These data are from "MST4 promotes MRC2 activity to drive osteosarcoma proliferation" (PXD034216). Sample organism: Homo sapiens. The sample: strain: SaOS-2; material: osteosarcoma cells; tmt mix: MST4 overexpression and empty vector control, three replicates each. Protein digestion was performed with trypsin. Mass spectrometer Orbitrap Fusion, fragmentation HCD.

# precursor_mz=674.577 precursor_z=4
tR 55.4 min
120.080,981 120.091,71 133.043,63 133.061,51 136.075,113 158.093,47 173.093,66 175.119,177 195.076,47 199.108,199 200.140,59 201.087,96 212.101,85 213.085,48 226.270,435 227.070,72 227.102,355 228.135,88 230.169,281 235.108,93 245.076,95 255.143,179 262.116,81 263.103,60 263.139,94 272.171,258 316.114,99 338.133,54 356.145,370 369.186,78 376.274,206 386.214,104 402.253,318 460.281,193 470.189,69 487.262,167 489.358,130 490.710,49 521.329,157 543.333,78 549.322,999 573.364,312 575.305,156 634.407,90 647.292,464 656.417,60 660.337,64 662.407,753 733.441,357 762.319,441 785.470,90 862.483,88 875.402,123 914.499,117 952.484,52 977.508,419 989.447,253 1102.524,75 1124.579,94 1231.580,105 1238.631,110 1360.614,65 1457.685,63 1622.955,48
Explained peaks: y1 (175.12), y2 (272.17), y3 (386.21), y4 (487.26), y5 (647.29), y6 (762.32), y7 (875.40), y8 (989.45), y9 (1102.52), y10 (1231.58), y11 (1360.61), b2 (402.25), b3 (549.32), b4 (662.41), b5 (733.44), b6 (862.48), b7 (977.51), b8 (1124.58), b9 (1238.63), y1-17 (158.09), y2-17 (255.14), y3-17 (369.19), a3 (521.33), a4 (634.41), int(AE-28) (173.09), int(PE-28) (199.11), int(IN-28) (200.14), int(AE) (201.09), int(NP) (212.10), int(PE) (227.10), int(IN) (228.14), int(DF-28) (235.11), int(ED) (245.08), int(FN) (262.12), int(DF) (263.10), int(AED) (316.11), int(PEE-18) (338.13), int(PEE) (356.15), int(NPEE) (470.19), immonium F (120.08), immonium C(cam) (133.04), tag ion (230.17)
Leading candidate: [+229.1629]-TAFLAEDFNPEEINLDC[+57.0215]TNPR, near certain, 99%
Mods: a TMT 6/10/11-plex tag on the N-terminus and carbamidomethylation on C17
Elemental formula: C114[13C]4H180N29[15N]O40S
Intensity explained: 78%
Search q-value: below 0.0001
Protein's organism: Homo sapiens